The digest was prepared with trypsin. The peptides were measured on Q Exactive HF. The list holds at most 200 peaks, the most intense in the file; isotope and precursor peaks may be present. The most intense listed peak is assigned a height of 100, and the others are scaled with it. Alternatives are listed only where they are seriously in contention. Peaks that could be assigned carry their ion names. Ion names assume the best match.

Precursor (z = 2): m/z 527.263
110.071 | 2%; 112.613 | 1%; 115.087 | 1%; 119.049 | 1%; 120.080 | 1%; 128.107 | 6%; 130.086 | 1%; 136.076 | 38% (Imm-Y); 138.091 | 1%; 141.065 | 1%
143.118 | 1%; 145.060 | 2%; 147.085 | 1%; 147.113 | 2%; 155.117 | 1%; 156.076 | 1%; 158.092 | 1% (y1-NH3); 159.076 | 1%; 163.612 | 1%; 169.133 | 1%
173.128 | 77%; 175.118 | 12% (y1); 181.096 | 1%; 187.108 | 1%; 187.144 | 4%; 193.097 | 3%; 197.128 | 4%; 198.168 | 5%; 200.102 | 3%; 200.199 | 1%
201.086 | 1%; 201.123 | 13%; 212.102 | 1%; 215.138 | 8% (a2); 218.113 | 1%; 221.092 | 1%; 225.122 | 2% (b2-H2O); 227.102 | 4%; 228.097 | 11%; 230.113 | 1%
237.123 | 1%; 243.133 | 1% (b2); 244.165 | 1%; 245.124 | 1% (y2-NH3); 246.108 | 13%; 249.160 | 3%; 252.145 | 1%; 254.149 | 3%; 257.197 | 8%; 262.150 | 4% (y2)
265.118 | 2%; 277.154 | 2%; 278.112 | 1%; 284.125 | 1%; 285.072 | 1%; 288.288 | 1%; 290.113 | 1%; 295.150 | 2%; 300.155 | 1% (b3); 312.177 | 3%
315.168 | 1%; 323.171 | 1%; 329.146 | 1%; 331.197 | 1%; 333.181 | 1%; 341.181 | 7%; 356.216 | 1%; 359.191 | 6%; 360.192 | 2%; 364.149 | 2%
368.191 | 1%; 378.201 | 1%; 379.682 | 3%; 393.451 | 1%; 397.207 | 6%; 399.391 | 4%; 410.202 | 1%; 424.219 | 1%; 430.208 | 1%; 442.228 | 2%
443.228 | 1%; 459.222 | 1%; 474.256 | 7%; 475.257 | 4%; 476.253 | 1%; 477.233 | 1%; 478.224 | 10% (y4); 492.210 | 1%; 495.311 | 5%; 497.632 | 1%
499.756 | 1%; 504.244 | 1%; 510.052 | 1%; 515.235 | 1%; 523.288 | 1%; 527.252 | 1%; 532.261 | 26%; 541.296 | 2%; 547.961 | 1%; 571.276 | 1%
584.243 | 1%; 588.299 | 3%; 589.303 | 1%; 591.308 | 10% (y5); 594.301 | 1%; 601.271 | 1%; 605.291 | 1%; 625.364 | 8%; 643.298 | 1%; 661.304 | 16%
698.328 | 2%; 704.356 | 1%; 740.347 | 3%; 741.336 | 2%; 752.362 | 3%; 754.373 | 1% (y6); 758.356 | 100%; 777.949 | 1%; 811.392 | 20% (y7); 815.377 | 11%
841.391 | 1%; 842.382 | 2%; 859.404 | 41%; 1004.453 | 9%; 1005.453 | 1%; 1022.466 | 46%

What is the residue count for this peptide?
Its length is 9 residues.

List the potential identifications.
ELGYISESR (firm, 99%)
Probably co-isolated: TVSGTLYTPEGYHR, charge 3, m/z 527.59; its peaks: 201.123 [b2]; 312.177 [y2]; 532.261 [y4]; 661.304 [y5]; 758.356 [y6]; 859.404 [y7]; 1022.466 [y8]